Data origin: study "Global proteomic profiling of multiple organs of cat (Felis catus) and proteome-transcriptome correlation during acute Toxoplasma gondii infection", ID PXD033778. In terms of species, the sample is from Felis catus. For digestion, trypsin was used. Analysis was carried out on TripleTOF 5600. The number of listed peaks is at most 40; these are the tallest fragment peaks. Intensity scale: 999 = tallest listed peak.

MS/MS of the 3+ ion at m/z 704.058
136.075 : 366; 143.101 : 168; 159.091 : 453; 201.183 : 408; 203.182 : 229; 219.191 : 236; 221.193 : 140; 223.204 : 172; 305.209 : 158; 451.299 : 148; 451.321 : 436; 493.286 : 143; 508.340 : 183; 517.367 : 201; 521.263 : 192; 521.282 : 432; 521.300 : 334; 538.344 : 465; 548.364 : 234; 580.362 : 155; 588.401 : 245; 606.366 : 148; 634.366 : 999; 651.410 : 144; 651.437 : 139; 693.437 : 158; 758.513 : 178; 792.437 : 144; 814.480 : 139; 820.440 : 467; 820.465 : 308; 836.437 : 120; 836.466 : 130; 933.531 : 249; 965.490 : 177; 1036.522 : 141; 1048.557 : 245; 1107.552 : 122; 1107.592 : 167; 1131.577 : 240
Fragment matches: 451.321 is y(1)+ +K[iTRAQ8plex], 538.344 is y(2)+ +S, 651.437 is y(3)+ +L, 814.480 is y(4)+ +Y, 521.282 is b(2)+ +[iTRAQ8plex]-SE, 634.366 is b(3)+ +I, 820.440 is b(4)+ +W, 933.531 is b(5)+ +L, 1048.557 is b(6)+ +D, 1131.577 is b(7)-H2O+, 493.286 is a(2)+, 606.366 is a(3)+, 136.075 is immonium Y, 159.091 is immonium W, 305.209 is whole tag
Plausible peptides:
  [iTRAQ8plex]-SEIWLDTFYLSK[iTRAQ8plex] (0.99)
Mods: an iTRAQ 8-plex tag on the N-terminus and an iTRAQ 8-plex tag on K12
Chemical formula: C86[13C]14H152N20[15N]2O27
Calculated monoisotopic mass: 2109.1608 Da
Share of listed intensity explained: 51%
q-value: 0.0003
Observed mass: 2109.152 Da
Order not fixed by the main ion series: S1-E2, T7-F8